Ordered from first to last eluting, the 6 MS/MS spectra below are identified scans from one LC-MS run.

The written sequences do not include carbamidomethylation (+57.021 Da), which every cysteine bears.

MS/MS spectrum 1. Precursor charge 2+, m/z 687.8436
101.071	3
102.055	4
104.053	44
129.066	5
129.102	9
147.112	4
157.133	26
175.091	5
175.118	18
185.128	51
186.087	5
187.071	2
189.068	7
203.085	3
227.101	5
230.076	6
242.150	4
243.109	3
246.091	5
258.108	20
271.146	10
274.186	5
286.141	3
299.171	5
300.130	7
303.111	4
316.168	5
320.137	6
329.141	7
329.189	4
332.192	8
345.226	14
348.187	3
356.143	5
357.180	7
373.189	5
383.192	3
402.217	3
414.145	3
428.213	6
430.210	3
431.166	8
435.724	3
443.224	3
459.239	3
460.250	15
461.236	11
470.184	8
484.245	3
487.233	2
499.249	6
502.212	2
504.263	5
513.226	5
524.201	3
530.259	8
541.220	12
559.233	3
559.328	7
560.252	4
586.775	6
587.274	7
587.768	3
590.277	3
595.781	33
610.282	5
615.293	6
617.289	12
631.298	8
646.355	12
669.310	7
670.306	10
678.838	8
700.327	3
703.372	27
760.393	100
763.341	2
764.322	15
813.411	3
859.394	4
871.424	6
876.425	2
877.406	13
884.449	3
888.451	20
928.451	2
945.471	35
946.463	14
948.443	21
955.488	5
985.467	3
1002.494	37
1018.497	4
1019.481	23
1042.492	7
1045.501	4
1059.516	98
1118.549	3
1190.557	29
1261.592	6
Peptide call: LAMGGGQGGSVDAVR
Assignment confidence: 99%
Runners-up: none close
Peak annotations: 101.071 immonium Q, 104.053 immonium M, 157.133 a2, 175.091 internal AM-CO, 175.118 y1, 185.128 b2, 186.087 internal GQ, 187.071 internal DA, 189.068 internal MG, 203.085 internal AM, 243.109 internal GGQ, 246.091 internal MGG, 274.186 y2, 286.141 internal VDA, 300.130 internal GGGQ, 303.111 internal MGGG, 316.168 b3, 345.226 y3, 373.189 b4, 402.217 a5, 430.210 b5, 435.724 y9-H2O^2+, 443.224 y4-NH3, 459.239 a6, 460.250 y4, 487.233 b6, 530.259 y12^2+, 586.775 y13-H2O^2+, 587.274 y13-NH3^2+, 595.781 y13^2+, 615.293 b7, 631.298 y14^2+, 646.355 y6, 678.838 precursor-H2O^2+, 703.372 y7, 760.393 y8, 871.424 y9-NH3, 888.451 y9, 928.451 y10-NH3, 945.471 y10, 985.467 y11-NH3, 1002.494 y11, 1042.492 y12-NH3, 1059.516 y12, 1190.557 y13, 1261.592 y14

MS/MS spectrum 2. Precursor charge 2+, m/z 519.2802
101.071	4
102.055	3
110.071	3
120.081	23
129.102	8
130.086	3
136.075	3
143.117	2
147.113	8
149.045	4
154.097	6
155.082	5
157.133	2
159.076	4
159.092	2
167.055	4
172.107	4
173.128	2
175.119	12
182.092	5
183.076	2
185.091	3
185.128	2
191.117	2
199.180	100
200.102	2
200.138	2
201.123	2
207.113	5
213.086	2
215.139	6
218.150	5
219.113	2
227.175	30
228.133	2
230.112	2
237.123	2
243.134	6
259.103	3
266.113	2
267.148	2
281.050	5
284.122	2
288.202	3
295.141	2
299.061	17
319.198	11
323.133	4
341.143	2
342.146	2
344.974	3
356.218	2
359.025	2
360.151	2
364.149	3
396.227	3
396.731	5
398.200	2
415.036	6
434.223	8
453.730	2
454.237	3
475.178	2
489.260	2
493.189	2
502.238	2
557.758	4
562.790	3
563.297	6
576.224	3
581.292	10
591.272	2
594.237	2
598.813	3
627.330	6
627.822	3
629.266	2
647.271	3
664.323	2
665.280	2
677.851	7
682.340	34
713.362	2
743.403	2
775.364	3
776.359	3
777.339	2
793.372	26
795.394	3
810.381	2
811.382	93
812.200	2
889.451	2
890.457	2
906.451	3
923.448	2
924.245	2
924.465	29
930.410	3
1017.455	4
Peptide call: LLETFDTAK
Assignment confidence: 99%
Runners-up: none close
Peak annotations: 102.055 immonium E, 120.081 immonium F, 129.102 y1-H2O, 130.086 y1-NH3, 147.113 y1, 199.180 a2, 200.138 y2-H2O, 201.123 y2-NH3, 215.139 internal LE-CO, 218.150 y2, 227.175 b2, 243.134 internal LE, 319.198 y3, 356.218 b3, 364.149 internal TFD, 434.223 y4, 453.730 y8-H2O^2+, 493.189 internal ETFD, 581.292 y5, 664.323 y6-H2O, 682.340 y6, 793.372 y7-H2O, 811.382 y7, 906.451 y8-H2O, 924.465 y8

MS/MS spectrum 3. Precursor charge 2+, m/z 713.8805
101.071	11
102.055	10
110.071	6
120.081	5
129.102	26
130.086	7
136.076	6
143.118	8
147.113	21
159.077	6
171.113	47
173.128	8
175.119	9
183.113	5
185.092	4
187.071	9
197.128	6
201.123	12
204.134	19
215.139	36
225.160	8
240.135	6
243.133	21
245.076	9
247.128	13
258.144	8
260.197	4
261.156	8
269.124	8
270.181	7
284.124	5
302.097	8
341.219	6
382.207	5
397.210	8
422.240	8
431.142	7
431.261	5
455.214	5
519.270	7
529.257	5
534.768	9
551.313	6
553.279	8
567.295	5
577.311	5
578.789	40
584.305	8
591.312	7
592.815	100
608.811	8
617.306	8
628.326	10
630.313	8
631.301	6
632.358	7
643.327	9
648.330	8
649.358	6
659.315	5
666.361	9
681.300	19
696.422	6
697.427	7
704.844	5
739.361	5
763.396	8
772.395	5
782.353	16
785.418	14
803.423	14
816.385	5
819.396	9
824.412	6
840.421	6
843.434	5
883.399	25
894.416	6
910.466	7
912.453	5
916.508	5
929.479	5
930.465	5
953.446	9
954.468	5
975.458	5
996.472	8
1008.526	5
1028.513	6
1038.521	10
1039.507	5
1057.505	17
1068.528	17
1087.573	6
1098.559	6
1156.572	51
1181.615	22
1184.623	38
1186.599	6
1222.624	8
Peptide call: LEPGNLHLMFQK
Assignment confidence: 99%
Runners-up: none close
Peak annotations: 101.071 immonium Q, 102.055 immonium E, 110.071 immonium H, 120.081 immonium F, 129.102 y1-H2O, 130.086 y1-NH3, 147.113 y1, 215.139 a2, 243.133 b2, 258.144 y2-NH3, 269.124 internal PGN, 284.124 internal EPG, 382.207 internal PGNL, 397.210 b4, 422.240 y3, 519.270 internal PGNLH, 529.257 internal HLMF, 553.279 y4, 584.305 y10-NH3^2+, 592.815 y10^2+, 648.330 y11-H2O^2+, 666.361 y5, 803.423 y6, 916.508 y7, 1087.573 y9, 1184.623 y10
Further peaks fit a co-eluting peptide: LSENGGKVPADLLD, charge 2, m/z 714.37; its peaks: 201.123 b2, 247.128 y2, 643.327 y6, 785.418 b8, 1068.528 b11, 1181.615 b12

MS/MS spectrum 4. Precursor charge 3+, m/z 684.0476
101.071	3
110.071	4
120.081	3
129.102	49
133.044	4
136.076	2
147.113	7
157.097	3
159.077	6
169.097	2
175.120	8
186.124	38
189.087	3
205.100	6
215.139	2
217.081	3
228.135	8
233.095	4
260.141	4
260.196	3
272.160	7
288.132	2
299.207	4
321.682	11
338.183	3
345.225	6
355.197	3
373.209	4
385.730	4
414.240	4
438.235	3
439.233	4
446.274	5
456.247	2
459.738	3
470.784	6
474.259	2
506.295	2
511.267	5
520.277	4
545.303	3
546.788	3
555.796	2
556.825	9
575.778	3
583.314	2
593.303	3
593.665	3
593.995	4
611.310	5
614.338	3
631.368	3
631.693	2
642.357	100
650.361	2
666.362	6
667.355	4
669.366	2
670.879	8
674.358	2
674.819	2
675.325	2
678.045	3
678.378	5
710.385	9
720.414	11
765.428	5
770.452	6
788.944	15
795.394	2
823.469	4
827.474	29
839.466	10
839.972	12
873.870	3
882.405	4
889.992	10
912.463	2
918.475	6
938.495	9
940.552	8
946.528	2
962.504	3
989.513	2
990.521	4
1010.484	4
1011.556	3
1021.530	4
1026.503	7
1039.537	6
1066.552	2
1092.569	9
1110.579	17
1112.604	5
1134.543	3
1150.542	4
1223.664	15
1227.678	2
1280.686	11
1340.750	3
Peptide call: TGLTTHVLDTALGKPAEGLR
Assignment confidence: 99%
Runners-up: none close
Peak annotations: 110.071 immonium H, 159.077 b2, 169.097 internal PA, 175.120 y1, 186.124 internal GK, 189.087 internal DT-CO, 215.139 internal LT, 217.081 internal DT, 272.160 b3, 299.207 internal LGK, 321.682 y6^2+, 338.183 internal THV, 345.225 y3, 355.197 b4-H2O, 373.209 b4, 385.730 y7^2+, 414.240 y8^2+, 439.233 internal TTHV, 456.247 b5-H2O, 470.784 y9^2+, 474.259 b5, 506.295 y10^2+, 511.267 b10-H2O^2+, 520.277 b10^2+, 545.303 y5, 546.788 b11-H2O^2+, 555.796 b11^2+, 556.825 y11^2+, 593.303 b6-H2O, 593.665 y17^3+, 593.995 y17^3+ isotope, 611.310 b6, 614.338 y12^2+, 642.357 y6, 670.879 y13^2+, 678.045 precursor-H2O^3+, 678.378 precursor-NH3^3+, 710.385 b7, 720.414 y14^2+, 770.452 y7, 788.944 b16^2+, 823.469 b8, 827.474 y8, 839.466 y16^2+, 839.972 y16^2+ isotope, 889.992 y17^2+, 938.495 b9, 940.552 y9, 946.528 y18^2+, 1021.530 b10-H2O, 1039.537 b10, 1092.569 b11-H2O, 1110.579 b11, 1223.664 b12, 1227.678 y12, 1280.686 b13, 1340.750 y13

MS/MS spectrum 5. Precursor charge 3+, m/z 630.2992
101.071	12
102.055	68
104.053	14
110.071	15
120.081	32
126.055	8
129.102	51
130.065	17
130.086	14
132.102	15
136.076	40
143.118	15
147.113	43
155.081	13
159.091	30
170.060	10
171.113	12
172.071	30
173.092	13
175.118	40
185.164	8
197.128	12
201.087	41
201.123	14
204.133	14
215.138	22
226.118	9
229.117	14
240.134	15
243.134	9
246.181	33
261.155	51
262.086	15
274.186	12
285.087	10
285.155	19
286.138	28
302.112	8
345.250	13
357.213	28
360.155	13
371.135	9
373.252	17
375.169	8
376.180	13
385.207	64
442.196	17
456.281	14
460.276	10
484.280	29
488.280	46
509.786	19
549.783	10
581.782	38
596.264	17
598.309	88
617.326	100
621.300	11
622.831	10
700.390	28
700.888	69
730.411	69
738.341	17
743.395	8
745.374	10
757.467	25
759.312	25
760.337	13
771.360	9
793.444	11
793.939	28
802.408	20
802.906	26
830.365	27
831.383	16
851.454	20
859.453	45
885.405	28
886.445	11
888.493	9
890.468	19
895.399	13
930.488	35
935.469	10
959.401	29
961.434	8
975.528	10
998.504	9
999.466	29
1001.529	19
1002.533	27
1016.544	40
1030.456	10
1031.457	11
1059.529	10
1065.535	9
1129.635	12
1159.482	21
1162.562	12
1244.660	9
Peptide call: TPDQPGYAEAEIEDVVR
Assignment confidence: 99%
Runners-up: none close
Peak annotations: 101.071 immonium Q, 102.055 immonium E, 136.076 immonium Y, 171.113 a2, 175.118 y1, 274.186 y2, 286.138 a3, 373.252 y3, 442.196 b4, 488.280 y4, 596.264 b6, 617.326 y5, 730.411 y6, 830.365 b8, 859.453 y7, 885.405 y16-H2O^2+, 930.488 y8, 959.401 b9, 1030.456 b10, 1031.457 b10 isotope, 1059.529 y9, 1159.482 b11

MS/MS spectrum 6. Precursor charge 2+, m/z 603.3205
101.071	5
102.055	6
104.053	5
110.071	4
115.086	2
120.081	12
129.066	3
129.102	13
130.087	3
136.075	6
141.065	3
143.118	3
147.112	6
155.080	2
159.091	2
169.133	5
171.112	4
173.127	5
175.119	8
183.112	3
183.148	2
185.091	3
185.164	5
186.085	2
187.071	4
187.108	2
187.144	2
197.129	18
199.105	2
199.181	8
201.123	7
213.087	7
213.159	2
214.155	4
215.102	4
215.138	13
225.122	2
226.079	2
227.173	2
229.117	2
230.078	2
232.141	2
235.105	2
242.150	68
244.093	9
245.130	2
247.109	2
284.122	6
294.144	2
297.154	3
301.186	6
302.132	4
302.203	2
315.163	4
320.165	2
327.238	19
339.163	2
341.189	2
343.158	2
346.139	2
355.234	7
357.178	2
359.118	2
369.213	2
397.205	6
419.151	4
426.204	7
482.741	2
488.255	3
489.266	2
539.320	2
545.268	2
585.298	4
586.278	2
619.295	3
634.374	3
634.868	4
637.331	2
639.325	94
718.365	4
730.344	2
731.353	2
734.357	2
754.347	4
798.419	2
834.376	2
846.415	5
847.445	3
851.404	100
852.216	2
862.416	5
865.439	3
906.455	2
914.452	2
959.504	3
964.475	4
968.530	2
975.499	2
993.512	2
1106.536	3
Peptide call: AGLIPDPYFGR
Assignment confidence: 99%
Runners-up: none close
Peak annotations: 101.071 a2, 120.081 immonium F, 129.066 b2, 136.075 immonium Y, 143.118 internal GL-CO, 171.112 internal GL, 175.119 y1, 185.091 internal PD-CO, 199.181 internal LI-CO, 213.087 internal PD, 214.155 a3, 227.173 internal LI, 232.141 y2, 242.150 b3, 320.165 y5^2+, 327.238 a4, 355.234 b4, 426.204 y7^2+, 482.741 y8^2+, 639.325 y5, 754.347 y6, 834.376 y7-NH3, 851.404 y7, 964.475 y8

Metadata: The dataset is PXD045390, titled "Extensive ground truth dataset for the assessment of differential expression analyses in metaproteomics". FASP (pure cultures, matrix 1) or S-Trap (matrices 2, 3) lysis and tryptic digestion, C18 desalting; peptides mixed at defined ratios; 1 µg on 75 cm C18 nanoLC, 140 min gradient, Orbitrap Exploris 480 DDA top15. Digestion: trypsin. Fragmentation by HCD; spectra measured on Orbitrap Exploris 480.